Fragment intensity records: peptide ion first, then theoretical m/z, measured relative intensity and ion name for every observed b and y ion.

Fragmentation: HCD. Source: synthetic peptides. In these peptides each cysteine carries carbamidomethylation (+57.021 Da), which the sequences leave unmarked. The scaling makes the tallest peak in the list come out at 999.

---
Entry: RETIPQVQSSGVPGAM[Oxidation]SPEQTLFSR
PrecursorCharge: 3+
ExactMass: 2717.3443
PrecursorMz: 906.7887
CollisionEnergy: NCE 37
mzs: [175.119, 262.151, 286.151, 299.171, 363.201, 387.199, 409.219, 412.735, 476.764, 489.256, 500.283, 520.280, 522.303, 532.772, 592.307, 597.336, 623.351, 718.846, 725.394, 751.410, 824.462, 880.452, 952.521, 977.505, 1039.553, 1048.507, 1064.537, 1126.585, 1166.584, 1183.607, 1211.573, 1282.675, 1339.631, 1436.684]
intensities: [161, 158, 38, 47, 115, 153, 197, 95, 23, 92, 999, 55, 127, 20, 21, 23, 148, 284, 654, 225, 341, 85, 139, 702, 41, 13, 370, 44, 60, 427, 53, 267, 54, 244]
label: ["y1", "y2", "b2", "b5^2+", "b6^2+", "b3", "y3", "b7^2+", "b8^2+", "y8^2+", "b4", "b9^2+", "y4", "y9^2+", "b11^2+", "b5", "y5", "y13^2+", "b6", "y6", "b7", "y7", "b8", "y8", "b9", "b20^2+", "y9", "b10", "y22^2+", "b11", "y10", "b12", "y12", "y13"]

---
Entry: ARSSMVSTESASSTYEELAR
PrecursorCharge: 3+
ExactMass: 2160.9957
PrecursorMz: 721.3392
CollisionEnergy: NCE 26
mzs: [246.156, 359.240, 475.224, 518.740, 597.775, 617.325, 632.318, 719.350, 780.389, 820.398, 881.436, 949.441, 968.468, 1036.473, 1055.500, 1107.510, 1126.537, 1213.570]
intensities: [127, 113, 160, 296, 124, 506, 741, 427, 959, 358, 582, 472, 935, 174, 999, 175, 288, 337]
label: ["y2", "y3", "b9^2+", "b10^2+", "b12^2+", "y5", "b6", "b7", "y6", "b8", "y7", "b9", "y8", "b10", "y9", "b11", "y10", "y11"]

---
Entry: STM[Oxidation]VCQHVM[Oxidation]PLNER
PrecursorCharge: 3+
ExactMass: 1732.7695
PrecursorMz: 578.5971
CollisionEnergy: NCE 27
mzs: [175.119, 189.087, 304.162, 336.122, 388.192, 418.204, 435.191, 506.256, 570.285, 628.341, 650.300, 699.834, 773.352, 775.377, 874.445, 1011.504]
intensities: [45, 238, 10, 137, 15, 39, 43, 138, 133, 316, 737, 999, 891, 137, 50, 54]
label: ["y1", "b2", "y2", "b3", "y6^2+", "y3", "b4", "y8^2+", "y9^2+", "y5", "y10^2+", "y11^2+", "y12^2+", "y6", "y7", "y8"]

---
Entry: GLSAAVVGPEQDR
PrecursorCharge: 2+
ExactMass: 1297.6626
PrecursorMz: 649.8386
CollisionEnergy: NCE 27
mzs: [171.113, 175.119, 258.145, 290.146, 329.182, 351.164, 400.219, 400.698, 418.204, 450.233, 485.751, 499.287, 521.270, 547.247, 564.786, 598.356, 644.300, 655.377, 701.321, 800.390, 881.473, 899.458, 970.495, 1041.532, 1128.564]
intensities: [52, 34, 47, 11, 104, 7, 168, 20, 19, 14, 8, 236, 5, 3, 5, 88, 301, 34, 999, 712, 2, 295, 171, 34, 38]
label: ["b2", "y1", "b3", "y2", "b4", "y6^2+", "b5", "y7^2+", "y3", "y8^2+", "y9^2+", "b6", "y10^2+", "y4", "y11^2+", "b7", "y5", "b8", "y6", "y7", "b10", "y8", "y9", "y10", "y11"]

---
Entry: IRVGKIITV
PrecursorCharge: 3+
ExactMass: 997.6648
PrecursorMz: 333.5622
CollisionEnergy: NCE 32
mzs: [118.086, 219.134, 270.192, 277.692, 334.234, 390.776, 426.282, 441.300, 554.377, 667.461]
intensities: [779, 100, 316, 64, 305, 77, 185, 96, 999, 399]
label: ["y1", "y2", "b2", "b5^2+", "b6^2+", "b7^2+", "b4", "b8^2+", "b5", "b6"]

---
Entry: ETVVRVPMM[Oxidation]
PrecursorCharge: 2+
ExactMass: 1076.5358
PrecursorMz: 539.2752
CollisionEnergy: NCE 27
mzs: [166.053, 231.098, 297.094, 330.166, 374.696, 394.146, 424.230, 429.234, 474.754, 493.215, 585.336, 649.316, 684.404, 748.384, 847.453, 912.497, 948.501]
intensities: [999, 166, 117, 48, 17, 758, 67, 12, 33, 153, 142, 621, 310, 705, 513, 212, 28]
label: ["y1", "b2", "y2", "b3", "y6^2+", "y3", "y7^2+", "b4", "y8^2+", "y4", "b5", "y5", "b6", "y6", "y7", "b8", "y8"]

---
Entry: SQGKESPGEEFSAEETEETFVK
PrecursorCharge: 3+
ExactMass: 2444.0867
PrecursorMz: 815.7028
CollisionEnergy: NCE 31
mzs: [147.113, 197.128, 216.098, 246.181, 273.119, 393.250, 450.707, 494.297, 515.228, 530.257, 556.261, 588.762, 617.289, 623.340, 632.278, 714.342, 752.383, 771.363, 847.363, 853.430, 900.406, 958.426, 976.406, 982.473, 1029.448, 1111.515, 1115.505, 1176.517, 1182.552, 1269.584, 1416.653]
intensities: [578, 93, 926, 320, 172, 362, 200, 469, 553, 220, 83, 150, 603, 266, 244, 102, 506, 203, 113, 932, 443, 104, 118, 999, 963, 919, 102, 188, 844, 905, 176]
label: ["y1", "y3^2+", "b2", "y2", "b3", "y3", "b9^2+", "y4", "b10^2+", "b5", "y9^2+", "b11^2+", "b6", "y5", "b12^2+", "b7", "y6", "b8", "b16^2+", "y7", "b9", "y17^2+", "b18^2+", "y8", "b10", "y9", "y20^2+", "b11", "y10", "y11", "y12"]

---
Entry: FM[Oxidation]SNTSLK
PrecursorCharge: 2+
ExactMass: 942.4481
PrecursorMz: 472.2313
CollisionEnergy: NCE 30
mzs: [147.113, 260.197, 295.111, 347.229, 398.697, 448.277, 562.320, 649.352, 796.387]
intensities: [359, 98, 119, 83, 60, 53, 75, 999, 327]
label: ["y1", "y2", "b2", "y3", "y7^2+", "y4", "y5", "y6", "y7"]

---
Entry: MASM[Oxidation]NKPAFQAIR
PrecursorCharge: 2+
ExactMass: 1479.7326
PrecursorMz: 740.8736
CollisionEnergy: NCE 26
mzs: [175.119, 203.085, 487.299, 522.801, 551.195, 596.319, 639.835, 675.353, 679.290, 802.457, 930.552, 1044.595, 1306.628]
intensities: [142, 45, 73, 47, 64, 53, 431, 89, 112, 999, 129, 133, 53]
label: ["y1", "b2", "y4", "y9^2+", "b5", "y10^2+", "y11^2+", "y12^2+", "b6", "y7", "y8", "y9", "b12"]

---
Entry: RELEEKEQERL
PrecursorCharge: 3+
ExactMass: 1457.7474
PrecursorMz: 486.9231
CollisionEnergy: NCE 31
mzs: [132.102, 288.203, 399.235, 417.246, 457.733, 466.246, 528.278, 545.304, 657.320, 674.347, 785.415, 802.442]
intensities: [86, 127, 215, 192, 205, 140, 595, 619, 603, 999, 160, 117]
label: ["y1", "y2", "b3", "y3", "b7^2+", "y7^2+", "b4", "y4", "b5", "y5", "b6", "y6"]

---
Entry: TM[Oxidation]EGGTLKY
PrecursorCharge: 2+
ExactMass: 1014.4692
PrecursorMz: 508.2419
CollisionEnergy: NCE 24
mzs: [182.081, 249.090, 310.176, 378.133, 417.705, 457.718, 638.351, 706.308, 767.393, 834.403]
intensities: [442, 505, 318, 138, 242, 115, 242, 294, 999, 196]
label: ["y1", "b2", "y2", "b3", "b8^2+", "y8^2+", "y6", "b7", "y7", "b8"]

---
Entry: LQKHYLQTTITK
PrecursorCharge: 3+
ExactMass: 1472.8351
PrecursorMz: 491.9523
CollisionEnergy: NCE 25
mzs: [147.113, 242.150, 248.160, 335.687, 346.203, 361.245, 392.229, 402.745, 456.259, 462.292, 484.277, 506.782, 507.304, 552.806, 557.306, 563.340, 613.848, 616.854, 664.372, 670.367, 680.883, 691.398, 783.451, 804.483, 967.546, 1104.605]
intensities: [197, 293, 203, 69, 26, 31, 391, 53, 141, 104, 84, 25, 77, 343, 149, 402, 131, 999, 154, 132, 453, 519, 36, 150, 94, 65]
label: ["y1", "b2", "y2", "b5^2+", "y6^2+", "y3", "b6^2+", "y7^2+", "b7^2+", "y4", "y8^2+", "b8^2+", "b4", "y9^2+", "b9^2+", "y5", "b10^2+", "y10^2+", "b11^2+", "b5", "y11^2+", "y6", "b6", "y7", "y8", "y9"]

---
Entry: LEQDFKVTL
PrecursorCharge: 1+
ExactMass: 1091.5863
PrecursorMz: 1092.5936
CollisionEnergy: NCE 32
mzs: [233.150, 243.134, 332.218, 371.193, 460.313, 486.219, 607.381, 633.288, 722.408, 761.383, 850.467, 860.451, 961.499, 979.509]
intensities: [33, 219, 21, 200, 295, 586, 134, 439, 30, 218, 42, 999, 206, 32]
label: ["y2", "b2", "y3", "b3", "y4", "b4", "y5", "b5", "y6", "b6", "y7", "b7", "b8", "y8"]